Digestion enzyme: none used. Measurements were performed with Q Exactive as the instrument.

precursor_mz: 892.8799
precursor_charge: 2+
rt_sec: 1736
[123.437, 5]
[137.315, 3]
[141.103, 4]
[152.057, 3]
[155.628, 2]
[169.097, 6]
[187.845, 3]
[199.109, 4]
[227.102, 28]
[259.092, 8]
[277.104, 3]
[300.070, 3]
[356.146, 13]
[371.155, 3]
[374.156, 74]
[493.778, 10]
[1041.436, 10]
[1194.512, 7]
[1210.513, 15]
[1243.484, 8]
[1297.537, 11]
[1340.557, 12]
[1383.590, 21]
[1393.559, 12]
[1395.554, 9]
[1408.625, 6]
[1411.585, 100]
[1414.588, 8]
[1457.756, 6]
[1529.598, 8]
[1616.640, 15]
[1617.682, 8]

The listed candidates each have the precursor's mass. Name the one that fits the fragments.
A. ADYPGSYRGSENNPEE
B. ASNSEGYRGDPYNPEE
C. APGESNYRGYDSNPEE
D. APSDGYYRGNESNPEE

Answer D: APSDGYYRGNESNPEE. Matching b and y ions: 5 for A, 4 for B, 7 for C and 11 for D.

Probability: 99%
Annotation: 1411.59 (b13) | 374.16 (y3) | 227.10 (int PE) | 1383.59 (a13) | 1210.51 (b11) | 1616.64 (y14) | 356.15 (y3-H2O) | 1393.56 (b13-H2O) | 1340.56 (y11-NH3) | 1297.54 (b12) | 1529.60 (y13) | 259.09 (y2-H2O) | 1414.59 (y12) | 1194.51 (y10) | 169.10 (b2) | 141.10 (a2) | 199.11 (int PE-CO) | 277.10 (y2) | 371.16 (b4)